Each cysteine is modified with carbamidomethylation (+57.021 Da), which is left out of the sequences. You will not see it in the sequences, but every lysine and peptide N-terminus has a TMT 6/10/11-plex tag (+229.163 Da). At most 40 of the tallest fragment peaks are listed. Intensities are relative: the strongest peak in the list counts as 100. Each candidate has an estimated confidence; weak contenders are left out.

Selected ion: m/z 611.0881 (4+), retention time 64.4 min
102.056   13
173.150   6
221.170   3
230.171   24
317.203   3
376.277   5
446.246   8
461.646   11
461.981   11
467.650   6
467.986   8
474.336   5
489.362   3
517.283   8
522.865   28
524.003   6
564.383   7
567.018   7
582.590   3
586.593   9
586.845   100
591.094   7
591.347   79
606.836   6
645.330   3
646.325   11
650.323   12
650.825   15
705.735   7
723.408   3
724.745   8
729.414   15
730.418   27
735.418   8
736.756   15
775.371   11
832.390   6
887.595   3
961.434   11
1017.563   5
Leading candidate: SEAEEGEVRT(+79.97)PTKIK - 99%
Modifications: phosphorylation on T10
Elemental formula: C94[13C]12H181N23[15N]3O36P
Theoretical neutral mass: 2440.3183 Da
Mass error: +2.0 ppm
Share of listed intensity explained: 35%
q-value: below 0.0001
Protein: Band 4.1-like protein 1 (Epb41l1, Q9Z2H5)
Residues: 466-480
Taxon: Mus musculus
Ions assigned: 102.056 -> immonium E, 230.171 -> tag ion, 317.203 -> b1, 376.277 -> y1, 446.246 -> b2, 474.336 -> y4++, 489.362 -> y2, 517.283 -> b3, 522.865 -> y5++, 564.383 -> y6-H3PO4++, 586.593 -> p-H3PO4++++, 606.836 -> p-NH3++++, 646.325 -> b4, 650.323 -> b10-H3PO4++, 650.825 -> b10-H3PO4++ isotope, 775.371 -> b5, 832.390 -> b6, 961.434 -> b7

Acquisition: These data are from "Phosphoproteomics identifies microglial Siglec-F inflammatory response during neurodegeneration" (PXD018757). Source organism: Mus musculus. Proteins were cut into peptides with trypsin. Fragmentation | HCD.